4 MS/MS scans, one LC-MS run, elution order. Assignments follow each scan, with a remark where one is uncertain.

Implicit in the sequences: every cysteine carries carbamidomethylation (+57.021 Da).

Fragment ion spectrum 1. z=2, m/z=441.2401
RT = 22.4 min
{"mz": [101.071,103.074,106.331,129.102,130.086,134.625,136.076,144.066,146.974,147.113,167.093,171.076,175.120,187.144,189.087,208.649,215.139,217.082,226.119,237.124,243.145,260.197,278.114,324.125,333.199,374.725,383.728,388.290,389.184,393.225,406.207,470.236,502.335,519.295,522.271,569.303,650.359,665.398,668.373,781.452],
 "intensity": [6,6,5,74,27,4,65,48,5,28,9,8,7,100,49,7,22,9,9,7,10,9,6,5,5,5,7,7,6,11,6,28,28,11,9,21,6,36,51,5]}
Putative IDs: {"DTYNKLK": "95%"}
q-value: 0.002
Ions assigned: 129.102 is y1-H2O | 130.086 is y1-NH3 | 136.076 is imm(Y) | 147.113 is y1 | 189.087 is a2 | 217.082 is b2 | 260.197 is y2 | 333.199 is y5^2+ | 374.725 is y6-H2O^2+ | 383.728 is y6^2+ | 388.290 is y3 | 406.207 is int(YNK) | 502.335 is y4 | 519.295 is int(YNKL) | 665.398 is y5

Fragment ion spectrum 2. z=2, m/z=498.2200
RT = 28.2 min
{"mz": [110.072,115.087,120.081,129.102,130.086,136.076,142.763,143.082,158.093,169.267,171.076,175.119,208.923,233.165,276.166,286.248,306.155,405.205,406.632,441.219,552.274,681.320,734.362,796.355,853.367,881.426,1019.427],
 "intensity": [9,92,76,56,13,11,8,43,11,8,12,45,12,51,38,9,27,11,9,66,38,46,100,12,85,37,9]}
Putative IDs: none found

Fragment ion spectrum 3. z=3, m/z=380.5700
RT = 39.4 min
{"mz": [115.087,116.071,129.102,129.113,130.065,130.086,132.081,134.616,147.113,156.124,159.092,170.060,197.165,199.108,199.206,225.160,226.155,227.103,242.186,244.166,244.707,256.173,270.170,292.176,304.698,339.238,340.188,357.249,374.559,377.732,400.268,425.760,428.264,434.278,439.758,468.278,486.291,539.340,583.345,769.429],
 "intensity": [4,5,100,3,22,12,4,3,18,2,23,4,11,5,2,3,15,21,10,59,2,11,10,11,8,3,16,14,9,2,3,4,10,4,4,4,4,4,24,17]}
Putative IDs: {"KLKWPELPK as its M+1 isotope": "90%"}
Ions assigned: 129.102 is y1-H2O | 130.086 is y1-NH3 | 147.113 is y1 | 159.092 is imm(W) | 199.108 is int(PE-CO) | 225.160 is b2-NH3 | 226.155 is y2-H2O | 227.103 is int(PE) | 242.186 is b2 | 244.166 is y2 | 270.170 is b4-NH3^2+ | 292.176 is y5^2+ | 339.238 is y3-H2O | 340.188 is int(PEL) | 357.249 is y3 | 374.559 is precursor-NH3^3+ | 428.264 is int(LKW) | 439.758 is b7-NH3^2+ | 468.278 is y4-H2O | 486.291 is y4 | 583.345 is y5 | 769.429 is y6

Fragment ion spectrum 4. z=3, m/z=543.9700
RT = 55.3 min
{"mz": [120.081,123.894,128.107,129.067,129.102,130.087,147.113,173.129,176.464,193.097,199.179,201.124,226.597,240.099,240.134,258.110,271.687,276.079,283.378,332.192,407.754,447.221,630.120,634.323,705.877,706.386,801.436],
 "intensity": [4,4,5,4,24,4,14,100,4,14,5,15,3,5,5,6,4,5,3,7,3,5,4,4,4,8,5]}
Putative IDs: no confident match

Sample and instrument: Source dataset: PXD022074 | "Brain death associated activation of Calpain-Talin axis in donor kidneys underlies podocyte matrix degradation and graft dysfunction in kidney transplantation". Sample from Homo sapiens. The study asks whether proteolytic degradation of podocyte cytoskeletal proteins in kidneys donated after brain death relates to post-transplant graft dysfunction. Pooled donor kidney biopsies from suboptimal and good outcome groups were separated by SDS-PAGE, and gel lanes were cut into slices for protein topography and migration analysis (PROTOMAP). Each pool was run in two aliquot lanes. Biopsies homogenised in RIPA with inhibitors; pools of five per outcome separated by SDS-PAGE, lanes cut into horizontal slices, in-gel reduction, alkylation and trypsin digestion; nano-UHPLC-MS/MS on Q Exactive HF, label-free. Sample details: run type: fraction series; material: kidney cortex biopsy, pooled; fraction: gel slice 21. Peptides were generated by digestion with trypsin. Data acquired on Q Exactive HF.